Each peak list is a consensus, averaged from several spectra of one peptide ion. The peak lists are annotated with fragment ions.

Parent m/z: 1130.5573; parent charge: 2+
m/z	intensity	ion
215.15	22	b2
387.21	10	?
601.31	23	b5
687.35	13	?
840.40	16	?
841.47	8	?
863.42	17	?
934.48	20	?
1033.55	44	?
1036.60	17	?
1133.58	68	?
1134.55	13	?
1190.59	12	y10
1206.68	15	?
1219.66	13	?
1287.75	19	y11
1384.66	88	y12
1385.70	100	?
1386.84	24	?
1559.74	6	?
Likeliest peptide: TLEWATSSPPPFYNFAVVPH, probability 90%
Share of listed intensity explained: 30%
Backbone bonds with an ion: 5 of 19
Protein: Cytochrome bo(3) ubiquinol oxidase subunit 1 (cyoB, P0ABI8)
Residues: 538-557
Taxon: Escherichia coli

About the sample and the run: Species: Escherichia coli. The fragments were produced by HCD. The fragment scans are low resolution (about ±0.5 m/z).